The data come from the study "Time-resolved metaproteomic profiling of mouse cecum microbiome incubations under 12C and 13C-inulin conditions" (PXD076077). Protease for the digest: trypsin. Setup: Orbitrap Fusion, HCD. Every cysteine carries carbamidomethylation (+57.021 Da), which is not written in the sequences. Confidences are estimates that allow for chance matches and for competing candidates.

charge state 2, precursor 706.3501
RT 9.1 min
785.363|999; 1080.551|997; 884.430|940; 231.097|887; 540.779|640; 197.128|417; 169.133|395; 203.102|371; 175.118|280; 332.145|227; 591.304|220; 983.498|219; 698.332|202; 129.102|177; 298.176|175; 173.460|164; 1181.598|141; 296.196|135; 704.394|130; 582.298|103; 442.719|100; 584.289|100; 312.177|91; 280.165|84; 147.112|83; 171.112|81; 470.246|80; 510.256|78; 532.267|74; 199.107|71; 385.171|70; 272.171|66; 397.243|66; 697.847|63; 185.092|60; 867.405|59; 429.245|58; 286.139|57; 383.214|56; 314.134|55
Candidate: TETPVVSNNSAHR, 0.99
PTMs: none
Calculated monoisotopic mass: 1410.6852 Da
Precursor error: +0.3 ppm
Backbone bonds with an ion: 11 of 12
Measured neutral mass: 1410.686 Da
Residues whose order the peaks leave open: T1-E2
Marked peaks:
175.118: y1
312.177: y2
383.214: y3
470.246: y4
584.289: y5
698.332: y6
785.363: y7
884.430: y8
442.719: y8^2+
983.498: y9
1080.551: y10
540.779: y10^2+
1181.598: y11
591.304: y11^2+
231.097: b2
332.145: b3
867.405: y8-NH3
532.267: y10-NH3^2+
582.298: y11-H2O^2+
314.134: b3-H2O
510.256: b5-H2O
203.102: a2
169.133: int. PV-CO
171.112: int. TP-CO
197.128: int. PV
199.107: int. TP
280.165: int. TPV-H2O
296.196: int. PVV
298.176: int. TPV
397.243: int. TPVV